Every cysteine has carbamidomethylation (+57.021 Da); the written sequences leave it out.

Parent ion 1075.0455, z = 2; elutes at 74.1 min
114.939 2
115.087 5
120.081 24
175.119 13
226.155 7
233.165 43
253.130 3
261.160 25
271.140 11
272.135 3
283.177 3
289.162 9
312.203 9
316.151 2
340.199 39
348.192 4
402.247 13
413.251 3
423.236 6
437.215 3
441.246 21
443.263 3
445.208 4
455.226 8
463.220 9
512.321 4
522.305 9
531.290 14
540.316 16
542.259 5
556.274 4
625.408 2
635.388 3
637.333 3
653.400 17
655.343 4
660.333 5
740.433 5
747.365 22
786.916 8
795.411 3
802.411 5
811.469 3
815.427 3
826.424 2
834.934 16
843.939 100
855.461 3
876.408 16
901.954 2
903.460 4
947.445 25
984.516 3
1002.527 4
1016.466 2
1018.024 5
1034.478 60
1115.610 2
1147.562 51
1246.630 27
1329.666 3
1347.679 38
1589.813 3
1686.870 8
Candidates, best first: {"FLSDPK[GG]TVLSAESEELNR": 0.99}
Elemental formula: C92H149N25O34; Calculated mass: 2148.0699 Da; Precursor error: +3.1 ppm; Backbone bonds with an ion: 16 of 17; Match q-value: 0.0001; Neutral mass: 2148.076 Da
Fragment ions:
114.939 2 ?
115.087 5 ?
120.081 24 imm(F)
175.119 13 y1
226.155 7 ?
233.165 43 a2
253.130 3 ?
261.160 25 b2
271.140 11 ?
272.135 3 y2-NH3
283.177 3 ?
289.162 9 y2
312.203 9 PK[GG]-CO internal
316.151 2 LSD internal
340.199 39 PK[GG] internal
348.192 4 b3
402.247 13 y3
413.251 3 ?
423.236 6 PK[GG]T-H2O internal
437.215 3 ?
441.246 21 PK[GG]T internal
443.263 3 K[GG]TV internal
445.208 4 b4-H2O
455.226 8 DPK[GG] internal
463.220 9 b4
512.321 4 ?
522.305 9 ?
531.290 14 y4
540.316 16 PK[GG]TV internal
542.259 5 b5-H2O
556.274 4 DPK[GG]T internal
625.408 2 ?
635.388 3 ?
637.333 3 ?
653.400 17 PK[GG]TVL internal
655.343 4 ?
660.333 5 y5
740.433 5 PK[GG]TVLS internal
747.365 22 y6
786.916 8 ?
795.411 3 y13^2
802.411 5 b6
811.469 3 ?
815.427 3 ?
826.424 2 ?
834.934 16 y14-H2O^2
843.939 100 y14^2
855.461 3 ?
876.408 16 y7
901.954 2 ?
903.460 4 b7
947.445 25 y8
984.516 3 b8-H2O
1002.527 4 b8
1016.466 2 y9-H2O
1018.024 5 ?
1034.478 60 y9
1115.610 2 b9
1147.562 51 y10
1246.630 27 y11
1329.666 3 y12-H2O
1347.679 38 y12
1589.813 3 y13
1686.870 8 y14

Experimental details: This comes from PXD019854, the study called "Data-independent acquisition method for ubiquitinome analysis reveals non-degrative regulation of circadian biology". Organism: Homo sapiens. Experimental condition: strain: U2OS; material: cells; treatment: MG132 (proteasome inhibitor); dose: 10 µM; time: 4 h; medium: DMEM with 10% fetal bovine serum; extract: diGly (K-ε-GG) antibody enrichment; fraction: pool P1. The enzyme used for digestion was trypsin. How were the spectra acquired? On Q Exactive, using HCD.